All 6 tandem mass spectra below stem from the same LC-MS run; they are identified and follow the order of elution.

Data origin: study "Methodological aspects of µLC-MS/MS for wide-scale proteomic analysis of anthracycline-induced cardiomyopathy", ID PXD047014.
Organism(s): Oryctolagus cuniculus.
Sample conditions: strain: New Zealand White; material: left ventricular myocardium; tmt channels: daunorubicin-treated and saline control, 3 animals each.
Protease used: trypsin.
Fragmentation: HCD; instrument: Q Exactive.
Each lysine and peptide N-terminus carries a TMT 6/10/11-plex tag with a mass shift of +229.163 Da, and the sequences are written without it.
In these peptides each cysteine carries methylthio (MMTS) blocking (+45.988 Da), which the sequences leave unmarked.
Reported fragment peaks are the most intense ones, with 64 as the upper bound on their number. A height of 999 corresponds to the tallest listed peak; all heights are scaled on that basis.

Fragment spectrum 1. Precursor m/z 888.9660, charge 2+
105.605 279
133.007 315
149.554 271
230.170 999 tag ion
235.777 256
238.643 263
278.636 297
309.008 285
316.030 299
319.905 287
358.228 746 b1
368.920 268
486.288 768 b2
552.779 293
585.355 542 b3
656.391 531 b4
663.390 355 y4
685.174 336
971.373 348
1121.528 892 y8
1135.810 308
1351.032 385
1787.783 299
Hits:
1. QQVAPMDDETGK - 0.90
Modified residues: only the fixed ones | Matched intensity: 50%

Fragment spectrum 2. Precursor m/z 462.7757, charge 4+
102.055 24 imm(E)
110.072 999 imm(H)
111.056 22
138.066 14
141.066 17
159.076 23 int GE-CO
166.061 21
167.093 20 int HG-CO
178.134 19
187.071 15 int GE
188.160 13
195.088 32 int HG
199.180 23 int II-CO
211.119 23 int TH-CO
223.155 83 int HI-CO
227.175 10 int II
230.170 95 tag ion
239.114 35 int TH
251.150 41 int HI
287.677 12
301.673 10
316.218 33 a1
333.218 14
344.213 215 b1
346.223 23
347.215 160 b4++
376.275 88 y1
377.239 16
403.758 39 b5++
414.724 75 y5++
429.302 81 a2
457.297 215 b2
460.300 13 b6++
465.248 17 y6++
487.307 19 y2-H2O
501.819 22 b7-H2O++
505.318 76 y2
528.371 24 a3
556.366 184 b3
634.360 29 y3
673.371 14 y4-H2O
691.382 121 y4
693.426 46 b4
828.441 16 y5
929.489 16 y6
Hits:
1. NLVHIITHGEEK - 0.99
Modified residues: only the fixed ones | Matched intensity: 94%

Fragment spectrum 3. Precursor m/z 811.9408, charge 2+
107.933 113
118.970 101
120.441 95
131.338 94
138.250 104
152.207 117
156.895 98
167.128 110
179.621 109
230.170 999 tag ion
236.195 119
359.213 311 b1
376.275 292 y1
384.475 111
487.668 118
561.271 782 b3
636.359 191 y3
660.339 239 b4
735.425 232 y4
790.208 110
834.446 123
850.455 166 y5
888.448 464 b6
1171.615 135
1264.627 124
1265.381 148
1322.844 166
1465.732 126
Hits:
1. ESDVIDVMEK - 0.99
Modified residues: only the fixed ones | Matched intensity: 62%

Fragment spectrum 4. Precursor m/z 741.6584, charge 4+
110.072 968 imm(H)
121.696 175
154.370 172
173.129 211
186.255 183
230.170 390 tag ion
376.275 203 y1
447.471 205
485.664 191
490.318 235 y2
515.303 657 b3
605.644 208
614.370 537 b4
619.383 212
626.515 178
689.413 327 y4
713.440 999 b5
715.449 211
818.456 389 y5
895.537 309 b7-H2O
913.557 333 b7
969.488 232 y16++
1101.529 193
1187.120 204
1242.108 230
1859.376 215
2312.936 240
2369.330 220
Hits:
1. IGDVVLSIDGISAHGMTHLEAQNK - 0.90
Modified residues: only the fixed ones | Matched intensity: 63%

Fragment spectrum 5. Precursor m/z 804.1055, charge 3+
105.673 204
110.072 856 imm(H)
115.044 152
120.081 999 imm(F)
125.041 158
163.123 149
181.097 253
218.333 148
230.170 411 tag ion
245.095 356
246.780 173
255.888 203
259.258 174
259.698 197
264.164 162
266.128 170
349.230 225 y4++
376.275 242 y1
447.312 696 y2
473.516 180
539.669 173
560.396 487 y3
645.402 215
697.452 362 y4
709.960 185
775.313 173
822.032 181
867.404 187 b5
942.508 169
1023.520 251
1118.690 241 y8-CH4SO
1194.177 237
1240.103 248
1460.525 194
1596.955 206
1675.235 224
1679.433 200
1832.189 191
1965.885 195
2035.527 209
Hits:
1. LM(+15.99)DFDTFLPM(+15.99)LQHIAK - 0.90
Modified residues: oxidation on M2 and oxidation on M10 | Matched intensity: 44%

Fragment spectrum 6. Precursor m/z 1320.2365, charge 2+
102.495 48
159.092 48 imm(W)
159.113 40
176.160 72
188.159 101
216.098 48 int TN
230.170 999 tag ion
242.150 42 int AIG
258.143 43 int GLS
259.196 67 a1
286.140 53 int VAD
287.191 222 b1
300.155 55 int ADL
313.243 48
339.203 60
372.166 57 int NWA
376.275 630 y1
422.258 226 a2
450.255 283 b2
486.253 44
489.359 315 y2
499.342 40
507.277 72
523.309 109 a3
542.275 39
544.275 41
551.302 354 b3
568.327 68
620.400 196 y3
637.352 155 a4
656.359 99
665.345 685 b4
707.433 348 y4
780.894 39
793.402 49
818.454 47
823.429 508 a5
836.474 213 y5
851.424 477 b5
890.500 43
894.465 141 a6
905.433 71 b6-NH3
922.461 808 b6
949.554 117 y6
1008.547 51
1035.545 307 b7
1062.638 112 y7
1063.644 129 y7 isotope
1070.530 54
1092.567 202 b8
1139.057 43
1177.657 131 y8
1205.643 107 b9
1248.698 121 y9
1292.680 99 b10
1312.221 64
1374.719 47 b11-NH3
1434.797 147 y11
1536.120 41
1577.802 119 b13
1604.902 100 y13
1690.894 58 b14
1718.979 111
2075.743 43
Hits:
1. GYTNWAIGLSVADLIESMLK - 0.99
Modified residues: only the fixed ones | Matched intensity: 87%